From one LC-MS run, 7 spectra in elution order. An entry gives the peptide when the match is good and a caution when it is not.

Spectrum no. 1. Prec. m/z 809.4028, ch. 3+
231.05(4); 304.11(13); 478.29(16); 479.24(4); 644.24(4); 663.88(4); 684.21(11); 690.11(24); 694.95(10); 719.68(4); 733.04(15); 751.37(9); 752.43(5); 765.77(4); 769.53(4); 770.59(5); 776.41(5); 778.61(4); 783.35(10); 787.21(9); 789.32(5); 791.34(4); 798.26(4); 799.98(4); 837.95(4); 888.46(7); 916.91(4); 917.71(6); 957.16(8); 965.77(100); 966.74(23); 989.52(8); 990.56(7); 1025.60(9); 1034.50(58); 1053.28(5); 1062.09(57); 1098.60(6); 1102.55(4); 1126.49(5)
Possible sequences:
* VMKHPTDLDASKITHGQFDER with an M+1 precursor | 0.85
Backbone bonds with an ion: 10 of 20; Measured neutral mass: 2425.187 Da (M+1 peak)
Peaks accounted for:
- 304.11: y2
- 751.37: y6
- 888.46: y7
- 989.52: y8
- 1102.55: y9
- 694.95: y12++
- 916.91: y16++
- 965.77: y17++
- 644.24: y17+++
- 690.11: y18+++
- 231.05: b2
- 769.53: b14++
- 837.95: b15++
- 799.98: y14-H2O++
- 478.29: b4-H2O
- 791.34: b7-H2O

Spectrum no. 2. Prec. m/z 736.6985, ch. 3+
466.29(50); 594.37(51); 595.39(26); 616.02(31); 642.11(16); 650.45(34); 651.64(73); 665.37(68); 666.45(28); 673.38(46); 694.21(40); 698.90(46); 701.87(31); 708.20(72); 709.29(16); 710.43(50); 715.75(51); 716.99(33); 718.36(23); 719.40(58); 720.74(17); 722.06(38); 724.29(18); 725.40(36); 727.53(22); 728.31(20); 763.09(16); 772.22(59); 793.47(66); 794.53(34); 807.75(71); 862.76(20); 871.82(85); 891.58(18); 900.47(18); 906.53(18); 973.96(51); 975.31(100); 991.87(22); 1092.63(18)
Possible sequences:
* LSRLEEQ[+0.9840]C[+57.0215]VDALQAQGFSR | 0.80
* LSR[+0.9840]LEEQC[+57.0215]VDALQAQGFSR | 0.10
Positional isomers that this scan does not fully resolve.
Measured neutral mass: 2207.074 Da
Peaks accounted for for the first candidate:
- 466.29: y4
- 594.37: y5
- 665.37: y6
- 793.47: y7
- 906.53: y8
- 1092.63: y10
- 708.20: b12++
- 807.75: b14++
- 871.82: b15++
- 900.47: b16++
- 973.96: b17++
- 891.58: b16-H2O++
- 595.39: y5 iso1
- 666.45: y6 iso1
- 794.53: y7 iso1

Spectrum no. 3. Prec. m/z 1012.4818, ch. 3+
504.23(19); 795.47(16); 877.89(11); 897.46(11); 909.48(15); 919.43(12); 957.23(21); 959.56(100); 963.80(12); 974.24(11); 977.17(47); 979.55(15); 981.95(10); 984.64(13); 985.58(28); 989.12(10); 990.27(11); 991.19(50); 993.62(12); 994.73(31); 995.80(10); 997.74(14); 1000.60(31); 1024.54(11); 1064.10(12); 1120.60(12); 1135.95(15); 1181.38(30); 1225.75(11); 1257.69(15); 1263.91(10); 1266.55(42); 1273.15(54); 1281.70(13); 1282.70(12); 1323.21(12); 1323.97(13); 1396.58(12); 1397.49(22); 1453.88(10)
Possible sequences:
* NKM[+15.9949]TPSGYTLDQC[+57.0215]IQ[+0.9840]TGVDNPGHPFIK | 0.35
* NKM[+15.9949]TPSGYTLDQ[+0.9840]C[+57.0215]IQTGVDNPGHPFIK | 0.35
* N[+0.9840]KM[+15.9949]TPSGYTLDQC[+57.0215]IQTGVDNPGHPFIK | 0.10
Positional isomers that this scan does not fully resolve.
Measured neutral mass: 3034.424 Da
Peaks accounted for for the first candidate:
- 504.23: y4
- 795.47: y7
- 909.48: y8
- 1024.54: y9
- 1281.70: y12
- 1181.38: y21++
- 1273.15: y23++
- 1323.97: y24++
- 1397.49: y25++
- 877.89: b15++
- 957.23: b17++
- 1064.10: b19++
- 1266.55: b23++
- 897.46: y16-H2O++
- 919.43: b16-H2O++
- 997.74: b18-H2O++
- 1257.69: b23-H2O++
- 963.80: y17++ or b26+++
- 1282.70: y12 iso1

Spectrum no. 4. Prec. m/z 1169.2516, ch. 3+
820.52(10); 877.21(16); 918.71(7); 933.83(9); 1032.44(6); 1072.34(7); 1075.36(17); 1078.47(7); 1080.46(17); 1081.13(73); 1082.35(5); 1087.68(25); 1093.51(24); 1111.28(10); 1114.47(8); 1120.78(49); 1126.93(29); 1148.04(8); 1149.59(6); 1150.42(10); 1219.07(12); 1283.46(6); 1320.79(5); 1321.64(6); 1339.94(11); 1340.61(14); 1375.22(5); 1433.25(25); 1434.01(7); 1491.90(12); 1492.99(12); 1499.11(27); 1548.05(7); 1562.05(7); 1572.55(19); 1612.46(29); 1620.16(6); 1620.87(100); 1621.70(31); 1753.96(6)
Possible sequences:
* AGHPFMWNEHLGYVLTC[+57.0215]PSN[+0.9840]LGTGLRGGVHVK | 0.30
Measured neutral mass: 3504.733 Da
Peaks accounted for:
- 1492.99: y15
- 1753.96: y17
- 1093.51: y21++
- 1150.42: y22++
- 1219.07: y23++
- 1283.46: y24++
- 1340.61: y25++
- 1433.25: y26++
- 1499.11: y27++
- 1572.55: y28++
- 1620.87: y29++
- 1081.13: y29+++
- 1126.93: y30+++
- 1320.79: b11
- 820.52: b14++
- 877.21: b15++
- 1087.68: b30+++
- 1120.78: b31+++
- 918.71: b16-H2O++
- 1148.04: b20-H2O++

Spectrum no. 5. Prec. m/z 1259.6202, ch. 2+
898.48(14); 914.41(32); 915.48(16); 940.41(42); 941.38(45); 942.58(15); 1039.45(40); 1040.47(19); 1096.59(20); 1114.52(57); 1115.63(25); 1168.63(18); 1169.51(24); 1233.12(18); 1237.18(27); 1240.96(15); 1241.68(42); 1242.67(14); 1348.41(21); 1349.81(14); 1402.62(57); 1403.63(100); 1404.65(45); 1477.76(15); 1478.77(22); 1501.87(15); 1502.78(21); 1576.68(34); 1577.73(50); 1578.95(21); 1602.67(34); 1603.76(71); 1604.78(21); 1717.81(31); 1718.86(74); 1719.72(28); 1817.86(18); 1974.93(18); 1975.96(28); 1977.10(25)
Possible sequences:
* KVNAEGTVDTVFSEVCTYLDSLK | 0.90
Mass error: -2.0 ppm; Backbone bonds with an ion: 4 of 22; Measured neutral mass: 2517.226 Da
Peaks accounted for:
- 1404.65: y12
- 1604.78: y14
- 914.41: b9
- 1114.52: b11
- 1477.76: b14
- 1576.68: b15
- 1096.59: b11-H2O
- 915.48: b9 iso1
- 1115.63: b11 iso1

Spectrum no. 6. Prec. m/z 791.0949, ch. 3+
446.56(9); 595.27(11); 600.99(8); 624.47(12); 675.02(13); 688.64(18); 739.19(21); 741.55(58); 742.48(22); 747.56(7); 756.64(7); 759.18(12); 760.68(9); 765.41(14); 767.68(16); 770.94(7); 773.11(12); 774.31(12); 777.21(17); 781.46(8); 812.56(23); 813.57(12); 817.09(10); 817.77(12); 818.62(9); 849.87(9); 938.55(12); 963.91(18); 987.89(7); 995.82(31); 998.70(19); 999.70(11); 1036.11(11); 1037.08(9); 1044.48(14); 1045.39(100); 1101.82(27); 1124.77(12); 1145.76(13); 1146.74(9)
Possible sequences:
* [+57.0215]-ILVDLERLDWDKAWDVTVK | 0.35
Measured neutral mass: 2370.263 Da
Peaks accounted for:
- 747.56: y6
- 624.47: y10++
- 1124.77: b9
- 963.91: b15++
- 1044.48: y17++ or y9-NH3

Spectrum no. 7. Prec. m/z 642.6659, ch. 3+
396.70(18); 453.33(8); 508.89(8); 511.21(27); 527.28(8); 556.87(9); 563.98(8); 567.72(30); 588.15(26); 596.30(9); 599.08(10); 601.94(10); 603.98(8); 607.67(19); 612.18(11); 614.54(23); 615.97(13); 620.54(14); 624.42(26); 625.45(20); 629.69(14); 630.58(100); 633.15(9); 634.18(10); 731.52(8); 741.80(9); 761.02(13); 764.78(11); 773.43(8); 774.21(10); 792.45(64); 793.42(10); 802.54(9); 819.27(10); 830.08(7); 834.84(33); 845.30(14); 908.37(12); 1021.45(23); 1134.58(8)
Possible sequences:
* [+57.0215]-LAMQEFMILPVGASSFK | 0.25
* LAMQE[+57.0215]FMILPVGASSFK | 0.05
Positional isomers that this scan does not fully resolve.
Measured neutral mass: 1924.976 Da
Peaks accounted for for the first candidate:
- 596.30: y6
- 792.45: y8
- 396.70: y8++
- 453.33: y9++
- 630.58: b5
- 908.37: b7
- 1021.45: b8
- 511.21: b8++
- 1134.58: b9
- 567.72: b9++
- 773.43: b14++
- 793.42: y8 iso1

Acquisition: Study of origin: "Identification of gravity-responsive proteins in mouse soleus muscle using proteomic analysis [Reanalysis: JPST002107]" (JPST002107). The sample under study is from Mus musculus. Proteomic study of mouse soleus muscle under altered gravity (spaceflight, hypergravity and hindlimb unloading) to find gravity-responsive proteins linked to muscle and bone loss. Muscles from male C57BL/6J mice were analysed against matched controls, and soluble and insoluble protein fractions appear to have been measured separately. Digestion enzyme: trypsin. These are CID spectra acquired on LTQ Orbitrap Elite. Fragment m/z values are accurate only to about 0.5.